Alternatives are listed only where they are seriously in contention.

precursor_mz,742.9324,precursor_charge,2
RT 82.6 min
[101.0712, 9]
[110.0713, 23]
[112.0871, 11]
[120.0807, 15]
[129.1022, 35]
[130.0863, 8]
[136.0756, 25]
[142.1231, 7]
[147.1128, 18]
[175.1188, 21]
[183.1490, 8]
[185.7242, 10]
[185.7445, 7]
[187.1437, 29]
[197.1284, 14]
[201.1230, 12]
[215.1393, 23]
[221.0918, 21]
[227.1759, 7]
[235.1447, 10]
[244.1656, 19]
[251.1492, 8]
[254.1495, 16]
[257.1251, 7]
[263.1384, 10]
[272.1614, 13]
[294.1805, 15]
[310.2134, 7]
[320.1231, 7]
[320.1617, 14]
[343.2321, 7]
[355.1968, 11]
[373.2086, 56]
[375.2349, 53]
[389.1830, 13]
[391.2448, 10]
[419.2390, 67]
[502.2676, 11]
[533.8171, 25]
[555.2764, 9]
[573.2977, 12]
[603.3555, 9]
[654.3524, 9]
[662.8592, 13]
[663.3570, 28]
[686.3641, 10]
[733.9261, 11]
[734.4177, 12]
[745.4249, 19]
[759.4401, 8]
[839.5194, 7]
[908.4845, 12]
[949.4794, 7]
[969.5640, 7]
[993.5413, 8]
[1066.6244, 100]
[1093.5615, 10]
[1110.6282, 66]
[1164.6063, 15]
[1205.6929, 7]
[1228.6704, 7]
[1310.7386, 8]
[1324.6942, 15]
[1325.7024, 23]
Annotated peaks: y1 +R 175.1188, y3 +LS 375.2349, y7 759.4401, y9 +PI 969.5640, y10 +P 1066.6244, y10(2+) 533.8171, b2 +YV 263.1384, b3 +R 419.2390, b7 839.5194, b10 +VGD 1110.6282, b12 +LS 1310.7386, b11-H2O 1205.6929, b11-H2O(2+) 603.3555, a2 235.1447, a3 391.2448, parent-H2O(2+) 733.9261, parent-NH3(2+) 734.4177, internal-LS 201.1230, internal-II 227.1759, imm. R-NH3 112.0871, imm. Y 136.0756
Interpretation: YVRPPIIVGDLSR, confident, 99%
Modifications: none
Mass error: -0.6 ppm
Matched intensity: 44%
Bond coverage: 7 of 12
Neutral mass: 1483.850 Da
Stretches of unproven order: Y1-V2, P5-I6, V8-D10, L11-S12

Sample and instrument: Protease for the digest: trypsin. Spectra were acquired by HCD fragmentation.